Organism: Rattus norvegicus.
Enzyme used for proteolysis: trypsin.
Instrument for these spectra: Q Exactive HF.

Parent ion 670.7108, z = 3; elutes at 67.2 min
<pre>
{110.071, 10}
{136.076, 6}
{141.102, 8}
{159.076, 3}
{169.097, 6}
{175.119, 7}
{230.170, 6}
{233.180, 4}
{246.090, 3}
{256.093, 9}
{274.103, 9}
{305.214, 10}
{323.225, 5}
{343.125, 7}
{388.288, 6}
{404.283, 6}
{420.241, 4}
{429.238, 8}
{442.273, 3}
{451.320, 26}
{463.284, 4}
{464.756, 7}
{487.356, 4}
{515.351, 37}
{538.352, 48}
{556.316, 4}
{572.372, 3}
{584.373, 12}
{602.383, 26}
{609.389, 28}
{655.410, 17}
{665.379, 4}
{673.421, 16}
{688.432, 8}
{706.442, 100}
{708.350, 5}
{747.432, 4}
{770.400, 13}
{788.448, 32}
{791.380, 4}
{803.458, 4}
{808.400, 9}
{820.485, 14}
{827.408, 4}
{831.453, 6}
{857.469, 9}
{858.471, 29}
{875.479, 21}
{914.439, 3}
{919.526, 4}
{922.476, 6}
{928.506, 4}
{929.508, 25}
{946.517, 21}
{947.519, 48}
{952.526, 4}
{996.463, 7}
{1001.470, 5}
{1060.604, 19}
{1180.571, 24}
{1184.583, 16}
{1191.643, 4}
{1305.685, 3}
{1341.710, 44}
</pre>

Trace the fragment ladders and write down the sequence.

With m/z 670.7108 and charge 3+, the precursor has a neutral mass of 2009.111 Da.

y ions read from the C-terminal end; the starting point is water plus a proton (19.018):
y1 451.320: +432.302 = K(+304.21)
y2 538.352: +87.032 = S
y3 609.389: +71.037 = A
y4 706.442: +97.053 = P
y5 820.485: +114.043 = N
From the end of the y ladder to the whole peptide (MH+): 1189.63 = a gap that this step does not resolve

b series (read from the N-terminus; start 1.007, a proton):
b2 515.351: +514.344 = a gap (could be L/I + P, after taking off the terminal +304.21, in either order)
b3 602.383: +87.032 = S
b4 673.421: +71.038 = A
b5 788.448: +115.027 = D
b6 875.479: +87.031 = S
b7 946.517: +71.038 = A

Between the cleavages of b 946.517 and y 820.485, by the precursor mass: 244.12 = a gap (could be F + P, or L/I + M, in either order)

Partial sequence: [514.344]SADSA[244.12]NPASK[TMTpro].

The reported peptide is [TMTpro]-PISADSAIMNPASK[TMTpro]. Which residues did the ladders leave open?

514.344: [TMTpro]-PI, 514.344 by calculation
244.12: IM, 244.125 by calculation
Calculated mass 2009.111 Da; observed 2009.111 Da.

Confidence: 99%
Explained peaks: 141.102: int PA-CO; 159.076: int SA; 169.097: int PA; 246.090: int MN; 256.093: int SAD-H2O; 274.103: int SAD; 305.214: whole tag; 451.320: y1; 487.356: a2; 515.351: b2; 538.352: y2; 584.373: b3-H2O; 602.383: b3; 609.389: y3; 655.410: b4-H2O; 673.421: b4; 688.432: y4-H2O; 706.442: y4; 788.448: b5; 803.458: y5-NH3; 820.485: y5; 857.469: b6-H2O; 875.479: b6; 928.506: b7-H2O; 946.517: b7